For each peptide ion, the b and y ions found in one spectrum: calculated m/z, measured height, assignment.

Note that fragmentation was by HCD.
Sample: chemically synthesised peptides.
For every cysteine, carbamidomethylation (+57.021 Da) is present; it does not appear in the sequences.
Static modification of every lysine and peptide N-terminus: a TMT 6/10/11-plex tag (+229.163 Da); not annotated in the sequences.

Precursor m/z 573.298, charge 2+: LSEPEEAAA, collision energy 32
m/z=161.092, I=24 y2; m/z=232.129, I=4 y3; m/z=343.254, I=5 b1; m/z=430.286, I=6 b2; m/z=559.329, I=100 b3
m/z=656.382, I=7 b4; m/z=785.424, I=65 b5; m/z=914.467, I=56 b6; m/z=985.504, I=23 b7

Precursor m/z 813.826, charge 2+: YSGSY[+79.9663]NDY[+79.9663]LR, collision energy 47
m/z=175.119, I=100 y1; m/z=288.203, I=17 y2; m/z=393.234, I=38 b1; m/z=480.266, I=22 b2; m/z=531.233, I=42 y3
m/z=537.287, I=20 b3; m/z=624.319, I=22 b4; m/z=646.260, I=7 y4; m/z=760.303, I=4 y5; m/z=867.349, I=3 b5
m/z=981.392, I=4 b6; m/z=1096.419, I=8 b7

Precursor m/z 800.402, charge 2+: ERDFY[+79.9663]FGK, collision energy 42
m/z=359.213, I=100 b1; m/z=376.276, I=78 y1; m/z=389.208, I=6 b4^2; m/z=433.297, I=94 y2; m/z=515.314, I=84 b2
m/z=580.366, I=63 y3; m/z=621.299, I=13 y7^2; m/z=630.341, I=86 b3; m/z=777.409, I=13 b4; m/z=823.395, I=13 y4
m/z=970.464, I=34 y5; m/z=1020.439, I=6 b5; m/z=1085.491, I=15 y6; m/z=1224.529, I=7 b7

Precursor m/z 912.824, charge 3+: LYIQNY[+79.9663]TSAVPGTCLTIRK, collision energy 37
m/z=343.254, I=40 b1; m/z=376.276, I=34 y1; m/z=430.300, I=4 y5^2; m/z=506.318, I=48 b2; m/z=560.839, I=3 y7^2
m/z=589.350, I=3 y8^2; m/z=619.402, I=35 b3; m/z=637.876, I=100 y9^2; m/z=687.410, I=15 y10^2; m/z=722.929, I=4 y11^2
m/z=746.509, I=3 y4; m/z=747.460, I=36 b4; m/z=766.445, I=3 y12^2; m/z=816.969, I=3 y13^2; m/z=861.503, I=25 b5
m/z=1104.533, I=7 b6; m/z=1120.671, I=6 y7; m/z=1177.693, I=5 y8; m/z=1274.745, I=78 y9; m/z=1292.613, I=4 b8
m/z=1363.650, I=9 b9; m/z=1373.814, I=5 y10; m/z=1462.718, I=7 b10; m/z=1531.883, I=4 y12; m/z=1632.930, I=3 y13

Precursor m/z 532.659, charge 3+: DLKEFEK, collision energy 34
m/z=345.197, I=100 b1; m/z=376.276, I=71 y1; m/z=408.273, I=26 b3^2; m/z=458.281, I=16 b2; m/z=472.794, I=74 b4^2
m/z=505.318, I=43 y2; m/z=546.329, I=23 b5^2; m/z=569.847, I=25 y5^2; m/z=610.850, I=39 b6^2; m/z=626.389, I=90 y6^2
m/z=652.387, I=50 y3; m/z=781.429, I=24 y4

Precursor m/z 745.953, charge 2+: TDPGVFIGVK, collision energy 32
m/z=331.218, I=9 b1; m/z=376.276, I=20 y1; m/z=446.245, I=100 b2; m/z=475.344, I=5 y2; m/z=532.366, I=26 y3
m/z=600.319, I=5 b4; m/z=645.450, I=10 y4; m/z=699.387, I=11 b5; m/z=792.518, I=15 y5; m/z=846.456, I=11 b6
m/z=948.608, I=3 y7; m/z=959.540, I=7 b7; m/z=1016.561, I=5 b8; m/z=1045.661, I=59 y8; m/z=1115.630, I=5 b9
m/z=1160.688, I=5 y9

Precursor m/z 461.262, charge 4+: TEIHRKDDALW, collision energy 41
m/z=205.097, I=11 y1; m/z=331.218, I=3 b1; m/z=355.705, I=1 b4^2; m/z=433.756, I=2 b5^2; m/z=446.935, I=17 b7^3
m/z=460.260, I=18 b2; m/z=485.277, I=100 b8^3; m/z=508.956, I=6 b9^3; m/z=573.345, I=11 b3; m/z=669.898, I=1 b7^2
m/z=710.403, I=3 b4; m/z=727.412, I=10 b8^2

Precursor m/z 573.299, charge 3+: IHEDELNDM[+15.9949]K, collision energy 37
m/z=240.660, I=14 b2^2; m/z=305.182, I=10 b3^2; m/z=319.673, I=2 y3^2; m/z=343.254, I=18 b1; m/z=362.695, I=100 b4^2
m/z=376.276, I=27 y1; m/z=376.694, I=1 y4^2; m/z=427.216, I=62 b5^2; m/z=480.313, I=26 b2; m/z=483.758, I=8 b6^2
m/z=523.311, I=11 y2; m/z=540.780, I=4 b7^2; m/z=598.293, I=3 b8^2; m/z=609.356, I=10 b3; m/z=638.338, I=11 y3
m/z=724.383, I=22 b4; m/z=752.381, I=11 y4; m/z=853.425, I=27 b5; m/z=865.465, I=1 y5; m/z=966.509, I=5 b6
m/z=1080.552, I=2 b7

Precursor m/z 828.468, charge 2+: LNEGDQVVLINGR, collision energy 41
m/z=175.119, I=89 y1; m/z=232.140, I=20 y2; m/z=343.254, I=52 b1; m/z=346.183, I=19 y3; m/z=457.297, I=37 b2
m/z=459.267, I=18 y4; m/z=572.352, I=23 y5; m/z=586.340, I=24 b3; m/z=643.361, I=15 b4; m/z=671.420, I=18 y6
m/z=758.388, I=85 b5; m/z=770.488, I=11 y7; m/z=886.447, I=100 b6; m/z=898.547, I=68 y8; m/z=985.515, I=59 b7
m/z=1013.574, I=5 y9; m/z=1070.595, I=21 y10; m/z=1084.584, I=25 b8; m/z=1197.668, I=6 b9; m/z=1199.638, I=7 y11
m/z=1313.681, I=16 y12; m/z=1481.816, I=7 b12